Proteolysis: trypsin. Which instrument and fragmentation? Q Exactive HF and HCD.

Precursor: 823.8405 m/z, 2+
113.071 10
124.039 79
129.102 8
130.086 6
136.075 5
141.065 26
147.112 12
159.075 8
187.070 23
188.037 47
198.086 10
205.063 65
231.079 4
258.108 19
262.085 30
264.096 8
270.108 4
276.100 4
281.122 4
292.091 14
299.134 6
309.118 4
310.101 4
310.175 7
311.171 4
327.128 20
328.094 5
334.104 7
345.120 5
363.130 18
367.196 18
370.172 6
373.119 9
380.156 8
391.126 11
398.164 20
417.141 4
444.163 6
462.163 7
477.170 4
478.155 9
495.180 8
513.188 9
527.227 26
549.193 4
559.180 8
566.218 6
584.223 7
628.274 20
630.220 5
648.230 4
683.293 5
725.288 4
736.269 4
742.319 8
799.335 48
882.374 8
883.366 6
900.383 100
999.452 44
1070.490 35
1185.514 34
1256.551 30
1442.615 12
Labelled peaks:
- 147.112: y1
- 310.175: y2
- 367.196: y3
- 527.227: y4
- 628.274: y5
- 742.319: y6
- 799.335: y7
- 900.383: y8
- 999.452: y9
- 1070.490: y10
- 1185.514: y11
- 1256.551: y12
- 1442.615: y14
- 205.063: b2
- 262.085: b3
- 391.126: b4
- 462.163: b5
- 648.230: b7
- 129.102: y1-H2O
- 130.086: y1-NH3
- 725.288: y6-NH3
- 882.374: y8-H2O
- 883.366: y8-NH3
- 141.065: b2-CH4SO
- 198.086: b3-CH4SO
- 327.128: b4-CH4SO
- 373.119: b4-H2O
- 398.164: b5-CH4SO
- 513.188: b6-CH4SO
- 559.180: b6-H2O
- 630.220: b7-H2O
- 683.293: b8-CH4SO
- 363.130: a4
- 159.075: internal TG
- 187.070: internal GE
- 258.108: internal GEA
- 334.104: internal M[Oxidation]GE
- 136.075: Y immonium
Plausible peptides:
  GM[Oxidation]GEADAVTGNTC[Carbamidomethyl]GYK | 99%
Mods: oxidation on M2 and carbamidomethylation on C13 | Elemental formula: C65H103N19O27S2 | Share of listed intensity explained: 73% | Bonds covered: 14 of 15 | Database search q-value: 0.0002 | Measured neutral mass: 1645.666 Da